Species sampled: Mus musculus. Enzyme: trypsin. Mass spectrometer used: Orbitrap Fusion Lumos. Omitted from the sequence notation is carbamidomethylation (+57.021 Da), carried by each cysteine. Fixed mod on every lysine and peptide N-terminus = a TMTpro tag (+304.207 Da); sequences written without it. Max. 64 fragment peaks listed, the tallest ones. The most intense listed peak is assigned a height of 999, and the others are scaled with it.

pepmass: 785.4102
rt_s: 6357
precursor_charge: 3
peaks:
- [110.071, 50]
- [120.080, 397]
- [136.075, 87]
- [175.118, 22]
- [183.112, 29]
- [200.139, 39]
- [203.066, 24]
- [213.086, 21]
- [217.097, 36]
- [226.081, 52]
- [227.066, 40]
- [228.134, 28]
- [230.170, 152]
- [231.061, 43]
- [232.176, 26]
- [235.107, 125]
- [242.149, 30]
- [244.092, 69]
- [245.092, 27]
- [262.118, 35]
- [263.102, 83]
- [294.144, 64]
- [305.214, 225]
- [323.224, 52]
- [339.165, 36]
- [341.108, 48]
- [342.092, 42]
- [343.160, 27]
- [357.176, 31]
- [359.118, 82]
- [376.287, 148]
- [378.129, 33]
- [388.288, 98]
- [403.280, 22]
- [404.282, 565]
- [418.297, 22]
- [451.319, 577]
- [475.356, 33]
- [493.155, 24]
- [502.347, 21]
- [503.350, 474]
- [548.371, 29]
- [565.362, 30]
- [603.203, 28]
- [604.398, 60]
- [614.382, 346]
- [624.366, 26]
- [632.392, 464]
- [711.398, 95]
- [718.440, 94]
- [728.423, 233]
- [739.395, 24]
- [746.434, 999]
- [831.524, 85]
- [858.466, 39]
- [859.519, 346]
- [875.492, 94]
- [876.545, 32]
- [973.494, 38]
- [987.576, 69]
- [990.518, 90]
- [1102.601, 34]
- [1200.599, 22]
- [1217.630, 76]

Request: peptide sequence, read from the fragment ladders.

Neutral mass 2353.209 Da (precursor m/z 785.4102, 3+).

The y-ion series, read from the C-terminus, with a start of 19.018 (water plus a proton):
y1 451.319: +432.301 = K(+304.21)
y2 614.382: +163.063 = Y
y3 728.423: +114.041 = N
y4 875.492: +147.069 = F
y5 990.518: +115.026 = D
From the last y ion to the intact peptide (MH+): 1363.70 = a gap of unknown composition

b ions read from the N-terminal end; the starting point is a proton (1.007):
b1 404.282: +403.275 = V with the terminal +304.21
b2 503.350: +99.068 = V
b3 632.392: +129.042 = E
b4 746.434: +114.042 = N
b5 859.519: +113.085 = L/I
b6 987.576: +128.057 = Q
b7 1102.601: +115.025 = D
b8 1217.630: +115.029 = D

The complement of y 990.518 lies 147.08 from b 1217.630: F

Peptide matched to the spectrum: VVENLQDDFDFNYK, computed mass 2353.209 Da. Note that the steps do not separate L from I.

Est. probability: 0.99
Fragment ions:
451.319: y1
614.382: y2
728.423: y3
875.492: y4
990.518: y5
404.282: b1
503.350: b2
632.392: b3
746.434: b4
859.519: b5
987.576: b6
1102.601: b7
1217.630: b8
711.398: y3-NH3
858.466: y4-NH3
973.494: y5-NH3
1200.599: b8-NH3
376.287: a1
475.356: a2
604.398: a3
718.440: a4
831.524: a5
200.139: internal NL-CO
203.066: internal DD-CO
226.081: internal EN-H2O
228.134: internal NL
231.061: internal DD
235.107: internal DF-CO
242.149: internal LQ
244.092: internal EN
262.118: internal FN
263.102: internal DF
339.165: internal ENL-H2O
343.160: internal VEN
357.176: internal ENL
359.118: internal QDD
378.129: internal DDF
493.155: internal DDFD
120.080: imm. F
136.075: imm. Y
305.214: intact tag